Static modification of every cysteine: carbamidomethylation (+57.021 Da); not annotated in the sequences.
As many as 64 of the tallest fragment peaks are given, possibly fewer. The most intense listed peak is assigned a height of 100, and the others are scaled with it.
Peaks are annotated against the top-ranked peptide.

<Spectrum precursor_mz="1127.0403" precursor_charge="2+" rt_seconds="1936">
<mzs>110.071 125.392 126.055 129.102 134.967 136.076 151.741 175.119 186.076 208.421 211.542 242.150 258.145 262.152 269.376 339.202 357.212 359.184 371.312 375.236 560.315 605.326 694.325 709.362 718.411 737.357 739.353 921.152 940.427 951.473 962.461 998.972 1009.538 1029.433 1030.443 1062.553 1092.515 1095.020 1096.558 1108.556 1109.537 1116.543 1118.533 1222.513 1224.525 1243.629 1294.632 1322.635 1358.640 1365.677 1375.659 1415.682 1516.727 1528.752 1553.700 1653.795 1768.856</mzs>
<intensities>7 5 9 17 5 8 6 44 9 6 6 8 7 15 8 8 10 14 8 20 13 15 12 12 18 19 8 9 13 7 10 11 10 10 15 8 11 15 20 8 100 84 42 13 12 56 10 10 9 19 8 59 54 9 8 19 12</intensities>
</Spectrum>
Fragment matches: 175.119 -> y1 +R; 262.152 -> y2 +S; 375.236 -> y3 +I; 605.326 -> y5 +TE; 718.411 -> y6 +I; 1009.538 -> y8 +YQ; 1096.558 -> y9 +S; 1243.629 -> y10 +F; 1358.640 -> y11 +D; 1415.682 -> y12 +G; 1516.727 -> y13 +T; 1653.795 -> y14 +H; 258.145 -> b2 +KE; 357.212 -> b3 +V; 737.357 -> b6 +ENH; 940.427 -> y16-NH3^2+; 339.202 -> b3-H2O; 709.362 -> a6; 1118.533 -> precursor-NH3^2+; 242.150 -> internal QI; 110.071 -> imm H; 136.076 -> imm Y
Sequence: KEVENHTGDFSYQITEISR
Reliability: 0.99
PTMs: none; Calculated mass: 2252.0709 Da; Precursor error: -2.2 ppm; Share of listed intensity explained: 48%; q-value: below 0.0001

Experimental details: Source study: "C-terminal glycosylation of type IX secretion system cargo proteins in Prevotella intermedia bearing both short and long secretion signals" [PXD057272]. Source species: Prevotella intermedia ATCC 25611 = DSM 20706. Sample details: strain: ATCC 25611; medium: brain-heart infusion and tryptic soy broth with hemin, vitamin K and cysteine; time: 24 h growth. For digestion, trypsin was used. Mass spectrometer used: Orbitrap Fusion Lumos.